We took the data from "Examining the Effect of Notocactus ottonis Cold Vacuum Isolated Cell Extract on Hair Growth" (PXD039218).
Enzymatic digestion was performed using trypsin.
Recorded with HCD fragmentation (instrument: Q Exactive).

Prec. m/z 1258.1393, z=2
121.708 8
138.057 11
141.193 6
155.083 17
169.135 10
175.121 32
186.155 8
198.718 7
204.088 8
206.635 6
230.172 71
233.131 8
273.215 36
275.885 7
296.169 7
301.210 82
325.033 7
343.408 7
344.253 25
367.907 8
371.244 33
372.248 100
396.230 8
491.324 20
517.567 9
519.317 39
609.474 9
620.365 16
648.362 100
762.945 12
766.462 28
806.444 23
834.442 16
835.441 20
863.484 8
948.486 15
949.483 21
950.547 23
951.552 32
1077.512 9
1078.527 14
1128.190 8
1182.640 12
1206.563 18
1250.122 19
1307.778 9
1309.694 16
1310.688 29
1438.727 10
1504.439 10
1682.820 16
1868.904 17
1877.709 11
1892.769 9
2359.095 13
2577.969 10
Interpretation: (+229.16)-AAFEWNEEGAGSSPSPGLQPVR, 99%
Precursor mass error: +11.9 ppm; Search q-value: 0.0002; Observed mass: 2514.264 Da; Order not fixed by the main ion series: G9-S13, P14-S15, P16-Q19, P20-V21
Peaks accounted for: 372.248 is b2+; 648.362 is b4+; 301.210 is b1+; 230.172 is tag ion; 519.317 is b3+; 273.215 is a1+; 371.244 is y3+; 175.121 is y1+; 766.462 is y7+; 344.253 is a2+; 806.444 is a5+; 950.547 is y9+; 491.324 is a3+; 1206.563 is b8+; 155.083 is int(PG); 1309.694 is y14+; 834.442 is b5+; 620.365 is a4+; 948.486 is b6+; 1438.727 is y15+; 396.230 is int(PGLQ)